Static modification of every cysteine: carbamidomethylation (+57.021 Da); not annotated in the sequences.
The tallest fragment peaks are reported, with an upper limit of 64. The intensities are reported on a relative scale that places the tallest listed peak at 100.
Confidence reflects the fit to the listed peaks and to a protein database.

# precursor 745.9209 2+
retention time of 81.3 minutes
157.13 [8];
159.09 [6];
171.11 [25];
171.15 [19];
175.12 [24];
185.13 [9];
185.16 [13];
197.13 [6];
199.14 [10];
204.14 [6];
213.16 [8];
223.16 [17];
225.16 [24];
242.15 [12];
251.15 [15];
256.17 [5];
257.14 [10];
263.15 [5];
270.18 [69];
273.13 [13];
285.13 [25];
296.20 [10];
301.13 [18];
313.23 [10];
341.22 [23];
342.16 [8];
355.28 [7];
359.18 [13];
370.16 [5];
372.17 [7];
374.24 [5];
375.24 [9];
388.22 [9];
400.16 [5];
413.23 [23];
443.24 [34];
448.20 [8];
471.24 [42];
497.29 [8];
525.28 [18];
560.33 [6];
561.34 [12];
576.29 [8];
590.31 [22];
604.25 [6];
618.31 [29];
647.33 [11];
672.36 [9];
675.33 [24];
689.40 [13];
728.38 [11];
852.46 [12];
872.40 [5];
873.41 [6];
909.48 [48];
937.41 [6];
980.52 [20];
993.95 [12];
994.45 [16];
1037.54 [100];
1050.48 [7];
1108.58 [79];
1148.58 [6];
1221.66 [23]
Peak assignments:
* 1037.54 = y10
* 1108.58 = y11
* 270.18 = b3
* 909.48 = y8
* 171.11 = b2
* 175.12 = y1
* 341.22 = internal GVLA
* 1221.66 = y12
* 980.52 = y9
* 185.16 = internal VL-CO
* 689.40 = y6
* 242.15 = internal LAG
* 852.46 = y7
* 561.34 = y5
* 185.13 = internal LA
* 375.24 = y3
* 157.13 = internal LA-CO
* 213.16 = internal VL
Hits:
#1 IGVLAGAGYQSVTVR [99%]
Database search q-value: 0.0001
From protein: Gephyrin (BmGphn, A0A2Z6BY24)
Taxon: Bombyx mori
Stretches of unproven order: I1-G2, S11-V12, T13-V14

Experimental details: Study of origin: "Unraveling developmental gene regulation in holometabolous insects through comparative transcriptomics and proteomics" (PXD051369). The material is from Bombyx mori. Recorded for this sample: material: whole animal; time: egg, freshly laid (white); stage: egg. The protein sample was treated with trypsin for digestion. Instrument: Orbitrap Exploris 480, HCD.